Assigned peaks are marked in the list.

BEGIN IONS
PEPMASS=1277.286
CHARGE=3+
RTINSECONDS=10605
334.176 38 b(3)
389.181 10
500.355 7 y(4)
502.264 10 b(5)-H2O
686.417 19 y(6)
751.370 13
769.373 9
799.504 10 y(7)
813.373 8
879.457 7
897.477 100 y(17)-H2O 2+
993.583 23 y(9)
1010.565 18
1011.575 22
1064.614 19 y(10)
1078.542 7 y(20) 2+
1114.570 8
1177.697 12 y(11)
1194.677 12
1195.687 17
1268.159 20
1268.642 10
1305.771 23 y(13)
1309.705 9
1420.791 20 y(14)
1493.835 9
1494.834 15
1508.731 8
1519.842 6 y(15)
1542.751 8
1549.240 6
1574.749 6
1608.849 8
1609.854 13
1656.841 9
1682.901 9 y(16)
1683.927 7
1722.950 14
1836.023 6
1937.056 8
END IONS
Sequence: GYLVSVDGYM(+15.99)NM(+15.99)QLANTEEYVDGALAGHLGEVLIR (prob. 90%)
Modified residues: oxidation on M10 and oxidation on M12 | Formula: C167H261N43O56S2 | Monoisotopic mass: 3828.8339 Da | Matched intensity: 52% | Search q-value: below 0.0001 | Protein match: Small nuclear ribonucleoprotein F (snrpf, Q6DRC1) | Residues: 31-65 | Neutral mass: 3828.836 Da | Order not fixed by the main ion series: G1-L3, V4-A15, N16-E19, G23-A24, G27-H28, G30-E31, V32-R35

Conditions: Sample organism: Danio rerio. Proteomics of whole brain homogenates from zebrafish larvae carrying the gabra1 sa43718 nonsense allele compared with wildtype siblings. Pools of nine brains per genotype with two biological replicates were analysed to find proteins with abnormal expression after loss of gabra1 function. Peptides were produced with trypsin as the protease. Run on Q Exactive.